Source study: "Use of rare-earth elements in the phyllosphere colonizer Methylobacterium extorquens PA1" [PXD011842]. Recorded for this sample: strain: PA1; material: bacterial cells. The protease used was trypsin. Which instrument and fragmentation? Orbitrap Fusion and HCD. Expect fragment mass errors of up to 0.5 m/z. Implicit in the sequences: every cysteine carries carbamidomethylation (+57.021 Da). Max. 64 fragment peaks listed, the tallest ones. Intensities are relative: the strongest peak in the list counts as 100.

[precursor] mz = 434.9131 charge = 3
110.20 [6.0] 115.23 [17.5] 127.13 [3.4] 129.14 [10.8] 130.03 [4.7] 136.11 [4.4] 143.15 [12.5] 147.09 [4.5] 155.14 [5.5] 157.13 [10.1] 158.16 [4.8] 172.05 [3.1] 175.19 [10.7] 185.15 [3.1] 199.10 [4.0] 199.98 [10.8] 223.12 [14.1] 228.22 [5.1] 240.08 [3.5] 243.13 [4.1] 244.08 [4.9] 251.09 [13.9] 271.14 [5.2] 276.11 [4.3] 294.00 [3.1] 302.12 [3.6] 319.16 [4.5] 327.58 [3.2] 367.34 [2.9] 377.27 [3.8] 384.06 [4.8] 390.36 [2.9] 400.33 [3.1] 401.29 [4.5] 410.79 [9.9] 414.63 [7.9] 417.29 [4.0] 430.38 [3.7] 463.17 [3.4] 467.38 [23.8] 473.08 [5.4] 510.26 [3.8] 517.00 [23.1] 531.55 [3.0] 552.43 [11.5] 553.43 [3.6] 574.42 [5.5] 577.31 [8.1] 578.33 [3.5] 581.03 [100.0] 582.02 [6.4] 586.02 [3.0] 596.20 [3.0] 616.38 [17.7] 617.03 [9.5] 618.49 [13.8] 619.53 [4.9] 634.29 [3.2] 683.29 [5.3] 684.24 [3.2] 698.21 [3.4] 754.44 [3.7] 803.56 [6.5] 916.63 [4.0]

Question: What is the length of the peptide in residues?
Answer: 13 residues in total.

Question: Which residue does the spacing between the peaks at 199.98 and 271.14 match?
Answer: Observed difference: 71.16. Matching residue: alanine (A). Residue mass: 71.04.

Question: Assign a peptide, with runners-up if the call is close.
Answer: AAGAVLSRPAAYR
Confidence: 99%

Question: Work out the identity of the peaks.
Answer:
175.19: y1
577.31: y5
367.34: y6^2
410.79: y7^2
467.38: y8^2
517.00: y9^2
581.03: y11^2
616.38: y12^2
143.15: b2
199.98: b3
271.14: b4
157.13: y1-H2O
115.23: a2
172.05: a3
552.43: y10^2 or b7-H2O
136.11: Imm-Y
578.33: y5+i

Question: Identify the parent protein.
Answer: Lactate utilization protein (KEC54_14750, A0AAX3W8V4), residues 458 to 470 (not unique: other genes encoding it, 1).